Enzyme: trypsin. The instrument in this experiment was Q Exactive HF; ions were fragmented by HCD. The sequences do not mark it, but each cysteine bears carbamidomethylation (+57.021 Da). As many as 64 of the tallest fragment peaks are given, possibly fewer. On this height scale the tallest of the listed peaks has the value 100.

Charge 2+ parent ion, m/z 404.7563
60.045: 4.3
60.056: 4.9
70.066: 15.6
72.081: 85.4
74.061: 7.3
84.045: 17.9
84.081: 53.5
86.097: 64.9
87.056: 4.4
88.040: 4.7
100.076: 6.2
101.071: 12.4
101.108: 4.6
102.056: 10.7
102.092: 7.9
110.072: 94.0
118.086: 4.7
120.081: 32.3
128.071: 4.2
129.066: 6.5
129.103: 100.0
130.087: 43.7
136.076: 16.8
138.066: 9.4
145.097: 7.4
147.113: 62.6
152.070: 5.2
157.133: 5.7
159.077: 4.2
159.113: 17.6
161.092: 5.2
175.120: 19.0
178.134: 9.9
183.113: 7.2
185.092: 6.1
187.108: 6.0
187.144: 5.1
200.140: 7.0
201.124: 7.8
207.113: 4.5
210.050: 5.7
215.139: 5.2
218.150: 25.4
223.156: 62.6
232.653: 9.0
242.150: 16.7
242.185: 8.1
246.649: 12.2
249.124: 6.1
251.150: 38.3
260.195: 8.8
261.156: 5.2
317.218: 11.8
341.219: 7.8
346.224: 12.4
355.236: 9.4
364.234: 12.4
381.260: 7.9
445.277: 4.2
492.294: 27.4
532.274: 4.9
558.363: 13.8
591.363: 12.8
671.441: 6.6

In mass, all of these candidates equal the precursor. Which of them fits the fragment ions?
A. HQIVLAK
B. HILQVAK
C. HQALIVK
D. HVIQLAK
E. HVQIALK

Best fit: B
Count the b and y ions that match: 4 for A, 11 for B, 2 for C, 4 for D and 3 for E.

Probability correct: 99%
Annotated peaks:
| m/z | ion |
|---|---|
| 72.081 | imm. V |
| 84.045 | imm. Q-NH3 |
| 84.081 | imm. K-NH3 |
| 86.097 | imm. L/I |
| 101.071 | imm. Q |
| 101.108 | imm. K |
| 110.072 | imm. H |
| 129.103 | y1-H2O |
| 130.087 | y1-NH3 |
| 147.113 | y1 |
| 200.140 | y2-H2O |
| 201.124 | y2-NH3 |
| 218.150 | y2 |
| 223.156 | a2 |
| 242.150 | LQ internal |
| 246.649 | b4^2 |
| 251.150 | b2 |
| 317.218 | y3 |
| 341.219 | LQV internal |
| 346.224 | b3-H2O |
| 355.236 | ILQ internal |
| 364.234 | b3 |
| 445.277 | y4 |
| 492.294 | b4 |
| 558.363 | y5 |
| 591.363 | b5 |
| 671.441 | y6 |